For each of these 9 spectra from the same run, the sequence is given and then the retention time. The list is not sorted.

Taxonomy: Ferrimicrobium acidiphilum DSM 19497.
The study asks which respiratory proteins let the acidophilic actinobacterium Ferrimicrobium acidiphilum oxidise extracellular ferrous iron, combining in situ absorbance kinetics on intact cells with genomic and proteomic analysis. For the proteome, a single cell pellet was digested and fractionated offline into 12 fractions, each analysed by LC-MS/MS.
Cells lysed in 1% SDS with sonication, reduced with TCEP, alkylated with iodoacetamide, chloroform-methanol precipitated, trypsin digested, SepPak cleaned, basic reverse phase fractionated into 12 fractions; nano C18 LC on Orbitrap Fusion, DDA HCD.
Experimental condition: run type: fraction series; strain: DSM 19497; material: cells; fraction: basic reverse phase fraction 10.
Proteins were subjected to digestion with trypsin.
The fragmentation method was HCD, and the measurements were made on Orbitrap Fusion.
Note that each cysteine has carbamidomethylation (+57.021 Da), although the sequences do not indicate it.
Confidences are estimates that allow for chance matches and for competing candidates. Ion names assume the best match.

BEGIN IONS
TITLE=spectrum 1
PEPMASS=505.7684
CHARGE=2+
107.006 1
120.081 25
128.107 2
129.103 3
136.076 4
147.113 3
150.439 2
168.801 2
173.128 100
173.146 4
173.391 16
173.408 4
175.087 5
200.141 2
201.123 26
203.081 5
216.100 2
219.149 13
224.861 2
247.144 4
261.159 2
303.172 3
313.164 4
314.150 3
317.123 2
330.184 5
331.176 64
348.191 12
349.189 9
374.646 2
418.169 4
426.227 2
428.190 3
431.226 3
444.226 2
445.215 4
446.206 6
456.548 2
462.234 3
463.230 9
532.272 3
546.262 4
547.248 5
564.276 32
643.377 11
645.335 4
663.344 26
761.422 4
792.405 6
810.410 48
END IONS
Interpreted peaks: 173.13 = a2; 331.18 = y2-18; 810.41 = y6; 564.28 = y4; 201.12 = b2; 663.34 = y5; 120.08 = imm F; 219.15 = int. FV-28; 348.19 = b3; 349.19 = y2; 463.23 = y3; 792.41 = y6-18; 446.21 = y3-17; 547.25 = y4-17; 330.18 = b3-18; 247.14 = int. FV; 445.22 = y3-18; 546.26 = y4-18; 418.17 = int. TNW(ox); 462.23 = int. FVTN; 129.10 = y1-18; 147.11 = y1; 261.16 = int. LF; 317.12 = int. NW(ox)
Call: SLFVTNW(ox)K
Reliability: fairly high, 90%
tR = 27.2 min

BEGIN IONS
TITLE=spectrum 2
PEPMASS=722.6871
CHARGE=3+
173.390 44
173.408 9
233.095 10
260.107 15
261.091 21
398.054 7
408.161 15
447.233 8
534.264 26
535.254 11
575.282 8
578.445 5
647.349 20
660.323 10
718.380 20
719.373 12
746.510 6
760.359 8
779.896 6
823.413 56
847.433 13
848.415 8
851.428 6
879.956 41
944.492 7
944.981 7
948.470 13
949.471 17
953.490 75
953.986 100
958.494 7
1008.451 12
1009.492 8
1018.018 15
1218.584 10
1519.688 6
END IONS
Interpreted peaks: 953.99 = y17^2+i; 953.49 = y17^2; 823.41 = y15^2; 879.96 = y16^2; 534.26 = y5; 261.09 = b2; 647.35 = y6; 718.38 = y7; 408.16 = b3; 1018.02 = y18^2; 948.47 = y9; 847.43 = y8; 1008.45 = b8; 1218.58 = b10; 660.32 = b11^2; 233.10 = a2; 1009.49 = y18-17^2; 447.23 = y4; 760.36 = b13^2; 944.98 = y17-17^2; 944.49 = y17-18^2; 779.90 = y14^2
Call: MQ(deam)FISDREPLTEALSNASR
Reliability: high, 98%
tR = 34.7 min

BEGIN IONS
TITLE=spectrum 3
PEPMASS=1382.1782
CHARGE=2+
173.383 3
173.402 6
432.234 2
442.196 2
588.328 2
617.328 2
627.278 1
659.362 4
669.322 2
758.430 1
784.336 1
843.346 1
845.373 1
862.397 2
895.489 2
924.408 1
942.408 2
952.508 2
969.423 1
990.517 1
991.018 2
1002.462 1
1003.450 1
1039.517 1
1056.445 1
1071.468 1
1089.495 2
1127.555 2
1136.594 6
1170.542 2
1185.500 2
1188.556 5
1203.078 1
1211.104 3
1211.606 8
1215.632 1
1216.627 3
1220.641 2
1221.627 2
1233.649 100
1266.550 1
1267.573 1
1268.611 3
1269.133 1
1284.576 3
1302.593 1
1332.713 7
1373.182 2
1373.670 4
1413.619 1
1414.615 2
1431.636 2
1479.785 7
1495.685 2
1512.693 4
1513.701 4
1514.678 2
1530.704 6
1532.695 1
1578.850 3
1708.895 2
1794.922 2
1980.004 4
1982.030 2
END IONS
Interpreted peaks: 1233.65 = y12; 1211.61 = y24^2+i; 1479.79 = y14; 1332.71 = y13; 1530.70 = b15; 1136.59 = y11; 1513.70 = b15-18+i; 1512.69 = b15-18; 1373.67 = precursor-17^2; 1980.00 = y19; 659.36 = y6; 1211.10 = y24^2; 1578.85 = y15; 1216.63 = y12-17; 1284.58 = b13; 991.02 = y19^2+i; 669.32 = b7; 1794.92 = y17; 1431.64 = b14; 1414.62 = b14-17; 432.23 = y3; 895.49 = y8; 952.51 = y9; 588.33 = y5; 1373.18 = precursor-18^2; 1185.50 = b12; 1266.55 = b13-18; 758.43 = y7; 1215.63 = y12-18; 969.42 = b10; 990.52 = y19^2; 1413.62 = b14-18; 1039.52 = y20-17^2
Call: VENPAGTN(deam)GQSEVFVPPSGHVAGVWAR
Reliability: high, 98%
tR = 33.1 min

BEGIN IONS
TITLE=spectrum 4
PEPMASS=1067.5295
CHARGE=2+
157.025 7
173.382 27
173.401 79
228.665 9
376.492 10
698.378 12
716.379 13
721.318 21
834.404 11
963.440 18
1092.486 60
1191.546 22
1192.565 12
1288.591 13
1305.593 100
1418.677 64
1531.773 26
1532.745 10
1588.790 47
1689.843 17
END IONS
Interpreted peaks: 1305.59 = y11; 1418.68 = y12; 1092.49 = y9; 1588.79 = y14; 1531.77 = y13; 1191.55 = y10; 721.32 = y6; 963.44 = y8; 1689.84 = y15; 716.38 = b7; 1288.59 = y11-17; 698.38 = b7-18; 834.40 = y7
Call: IETTTGLINVEEICMASPR
Reliability: high, 99%
tR = 37.6 min

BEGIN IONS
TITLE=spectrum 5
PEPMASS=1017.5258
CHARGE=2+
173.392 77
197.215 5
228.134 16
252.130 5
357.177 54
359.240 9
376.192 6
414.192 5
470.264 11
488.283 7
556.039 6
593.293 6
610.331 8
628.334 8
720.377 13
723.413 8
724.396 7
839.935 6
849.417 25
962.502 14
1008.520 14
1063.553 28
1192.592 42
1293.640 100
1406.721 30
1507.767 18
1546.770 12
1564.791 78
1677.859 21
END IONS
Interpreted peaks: 1293.64 = y11; 1564.79 = y14; 357.18 = b3; 1192.59 = y10; 1406.72 = y12; 1063.55 = y9; 849.42 = y7; 1677.86 = y15; 1507.77 = y13; 228.13 = b2; 962.50 = y8; 1008.52 = precursor-18^2; 720.38 = y6; 1546.77 = b14; 470.26 = b4; 359.24 = y3; 723.41 = b7-18; 628.33 = b6; 724.40 = b7-17; 488.28 = y4
Call: LNQ(deam)IGTLTETLETMELAR
Reliability: fairly high, 95%
tR = 46.6 min

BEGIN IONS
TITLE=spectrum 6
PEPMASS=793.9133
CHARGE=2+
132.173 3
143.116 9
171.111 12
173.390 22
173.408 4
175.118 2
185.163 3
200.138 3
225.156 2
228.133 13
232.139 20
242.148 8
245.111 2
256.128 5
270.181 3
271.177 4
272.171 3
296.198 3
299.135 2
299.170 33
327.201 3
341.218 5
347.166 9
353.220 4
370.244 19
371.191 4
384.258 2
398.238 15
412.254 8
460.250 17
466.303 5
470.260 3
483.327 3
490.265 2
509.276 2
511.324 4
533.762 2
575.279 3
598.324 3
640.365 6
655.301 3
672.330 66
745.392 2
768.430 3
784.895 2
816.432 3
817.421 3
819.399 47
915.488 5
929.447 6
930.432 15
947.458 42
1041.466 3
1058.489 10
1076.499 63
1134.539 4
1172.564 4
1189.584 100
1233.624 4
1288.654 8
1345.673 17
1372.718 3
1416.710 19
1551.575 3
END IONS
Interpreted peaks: 1189.58 = y10; 672.33 = y6; 1076.50 = y9; 819.40 = y7; 947.46 = y8; 299.17 = b4; 232.14 = y2; 1416.71 = y13; 370.24 = a5; 460.25 = y4; 1345.67 = y12; 930.43 = y8-17; 398.24 = b5; 228.13 = int. VAG; 171.11 = b2; 1058.49 = y9-18; 347.17 = y3; 143.12 = a2; 1288.65 = y11; 242.15 = b3; 929.45 = y8-18; 640.37 = b7; 915.49 = b9; 341.22 = int. AGVL; 511.32 = b6; 1172.56 = y10-17; 371.19 = int. LEQ; 271.18 = a4; 483.33 = a6; 768.43 = b8; 470.26 = int. VLEQ; 327.20 = int. VAGV; 575.28 = y5; 655.30 = y6-17; 270.18 = int. GVL; 175.12 = y1; 784.90 = precursor-18^2
Call: AVAGVLEQFPDLN(deam)GR
Reliability: high, 99%
tR = 37.4 min

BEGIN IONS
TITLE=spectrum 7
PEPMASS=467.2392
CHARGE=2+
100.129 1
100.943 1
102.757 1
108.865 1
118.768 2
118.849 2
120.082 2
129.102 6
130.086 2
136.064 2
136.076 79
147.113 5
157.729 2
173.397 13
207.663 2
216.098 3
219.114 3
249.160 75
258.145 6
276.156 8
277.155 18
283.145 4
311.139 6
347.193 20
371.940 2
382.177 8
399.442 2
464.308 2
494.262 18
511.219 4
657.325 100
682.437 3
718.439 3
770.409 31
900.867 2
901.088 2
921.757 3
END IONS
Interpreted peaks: 657.33 = y5; 136.08 = imm Y; 249.16 = a2; 770.41 = y6; 347.19 = y3; 494.26 = y4; 277.16 = b2; 382.18 = int. YFA; 276.16 = y2; 311.14 = int. YF; 258.15 = y2-18; 129.10 = y1-18; 147.11 = y1; 511.22 = int. YFAQ(deam); 283.15 = int. YF-28; 219.11 = int. FA; 130.09 = y1-17; 120.08 = imm F
Call: YLYFAQ(deam)K
Reliability: high, 99%
tR = 28.2 min

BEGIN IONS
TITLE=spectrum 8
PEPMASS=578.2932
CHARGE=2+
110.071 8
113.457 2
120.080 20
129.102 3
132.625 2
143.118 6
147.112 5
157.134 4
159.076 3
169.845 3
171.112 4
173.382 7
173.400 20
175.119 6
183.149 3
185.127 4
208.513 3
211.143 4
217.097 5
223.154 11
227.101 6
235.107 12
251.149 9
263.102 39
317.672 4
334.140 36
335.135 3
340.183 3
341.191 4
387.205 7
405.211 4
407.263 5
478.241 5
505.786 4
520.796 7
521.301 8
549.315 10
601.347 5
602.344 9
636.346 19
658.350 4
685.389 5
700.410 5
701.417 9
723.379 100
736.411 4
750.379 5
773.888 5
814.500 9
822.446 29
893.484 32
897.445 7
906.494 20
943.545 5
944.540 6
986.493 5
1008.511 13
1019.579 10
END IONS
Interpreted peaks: 723.38 = y7; 263.10 = b2; 334.14 = b3; 893.48 = y9; 822.45 = y8; 120.08 = imm F; 636.35 = y6; 1008.51 = y10; 235.11 = a2; 549.32 = y5; 143.12 = int. AV-28; 175.12 = y1; 171.11 = int. AV
Call: FDAVSSGFAVR
Reliability: high, 99%
tR = 29.6 min

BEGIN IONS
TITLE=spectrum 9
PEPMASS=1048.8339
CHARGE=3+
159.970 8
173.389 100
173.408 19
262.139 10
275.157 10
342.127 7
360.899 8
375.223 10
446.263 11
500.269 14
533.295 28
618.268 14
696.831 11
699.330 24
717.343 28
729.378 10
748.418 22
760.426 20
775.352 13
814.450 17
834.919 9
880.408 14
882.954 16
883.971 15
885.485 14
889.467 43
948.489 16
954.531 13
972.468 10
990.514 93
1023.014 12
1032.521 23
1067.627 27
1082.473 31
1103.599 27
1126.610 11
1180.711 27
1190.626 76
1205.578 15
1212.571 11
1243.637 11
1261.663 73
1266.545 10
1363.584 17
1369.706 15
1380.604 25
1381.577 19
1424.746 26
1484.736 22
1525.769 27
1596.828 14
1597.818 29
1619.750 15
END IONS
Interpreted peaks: 990.51 = y9; 1190.63 = y11; 1261.66 = y12; 889.47 = y8; 1082.47 = b11; 717.34 = b8; 533.30 = y5; 1525.77 = y14; 1103.60 = y10; 1424.75 = y13; 1380.60 = b14; 699.33 = b8-18; 760.43 = y7; 1363.58 = b14-17; 882.95 = y17^2; 1205.58 = y23-18^2; 1619.75 = b17; 1596.83 = y15; 880.41 = b9; 618.27 = b7; 1023.01 = y20-18^2; 446.26 = y4; 1243.64 = y12-18; 1266.55 = b13; 262.14 = y2; 375.22 = y3
Call: GSTISGDVYSDPSNPAATYASLTENLSALN(deam)K
Reliability: high, 99%
tR = 42.7 min